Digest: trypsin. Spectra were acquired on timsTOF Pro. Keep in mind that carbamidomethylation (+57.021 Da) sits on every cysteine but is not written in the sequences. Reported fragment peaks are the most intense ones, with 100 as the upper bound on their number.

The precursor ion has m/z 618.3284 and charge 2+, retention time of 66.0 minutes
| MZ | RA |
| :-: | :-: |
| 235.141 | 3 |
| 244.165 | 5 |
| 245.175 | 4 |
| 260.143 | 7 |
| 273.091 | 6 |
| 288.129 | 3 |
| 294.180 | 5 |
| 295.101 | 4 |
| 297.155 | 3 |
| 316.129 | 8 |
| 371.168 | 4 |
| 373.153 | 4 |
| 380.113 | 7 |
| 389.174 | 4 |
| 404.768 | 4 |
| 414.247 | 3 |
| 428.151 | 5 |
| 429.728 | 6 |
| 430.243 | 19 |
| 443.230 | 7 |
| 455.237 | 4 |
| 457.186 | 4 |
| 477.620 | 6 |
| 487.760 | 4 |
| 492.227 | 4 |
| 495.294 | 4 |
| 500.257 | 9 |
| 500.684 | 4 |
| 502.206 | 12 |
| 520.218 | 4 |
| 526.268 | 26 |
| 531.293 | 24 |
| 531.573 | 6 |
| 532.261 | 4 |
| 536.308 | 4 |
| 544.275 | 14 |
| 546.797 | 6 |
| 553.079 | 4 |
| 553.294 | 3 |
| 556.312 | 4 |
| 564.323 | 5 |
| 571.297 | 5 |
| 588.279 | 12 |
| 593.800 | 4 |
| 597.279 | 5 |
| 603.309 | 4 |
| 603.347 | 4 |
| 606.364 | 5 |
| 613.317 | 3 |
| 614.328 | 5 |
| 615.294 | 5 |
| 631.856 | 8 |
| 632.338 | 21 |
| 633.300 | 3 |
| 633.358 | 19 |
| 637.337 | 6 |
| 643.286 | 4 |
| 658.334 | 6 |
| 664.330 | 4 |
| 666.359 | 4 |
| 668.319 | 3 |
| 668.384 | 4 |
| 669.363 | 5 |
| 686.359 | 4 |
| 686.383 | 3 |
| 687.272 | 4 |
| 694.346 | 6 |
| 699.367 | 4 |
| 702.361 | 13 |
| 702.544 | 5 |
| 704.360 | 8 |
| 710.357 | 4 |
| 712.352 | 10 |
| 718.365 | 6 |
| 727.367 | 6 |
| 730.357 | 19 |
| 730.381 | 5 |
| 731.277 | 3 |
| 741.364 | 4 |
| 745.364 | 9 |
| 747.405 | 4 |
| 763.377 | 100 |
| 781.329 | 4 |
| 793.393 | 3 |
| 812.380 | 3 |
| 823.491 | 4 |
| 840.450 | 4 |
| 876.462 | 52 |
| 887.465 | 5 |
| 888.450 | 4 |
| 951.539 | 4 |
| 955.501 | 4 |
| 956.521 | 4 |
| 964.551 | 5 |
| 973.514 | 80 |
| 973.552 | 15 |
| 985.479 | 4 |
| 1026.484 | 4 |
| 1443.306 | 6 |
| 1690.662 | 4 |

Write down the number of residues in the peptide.
10 amino acid residues.

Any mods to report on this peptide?
No, none.

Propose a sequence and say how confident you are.
- YVPIMTTWPK (confidence 0.99)

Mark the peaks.
235.141 a2, 244.165 y2, 429.728 y7-H2O^2+, 430.243 y3, 443.230 internal PIMT, 520.218 internal MTTW, 531.293 y4, 544.275 internal PIMTT, 614.328 y5-H2O, 632.338 y5, 730.357 internal PIMTTW, 745.364 y6-H2O, 763.377 y6, 876.462 y7, 955.501 y8-H2O, 973.514 y8

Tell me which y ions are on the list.
y2, y3, y4, y5, y6, y7 and y8.

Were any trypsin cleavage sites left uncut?
Zero missed sites.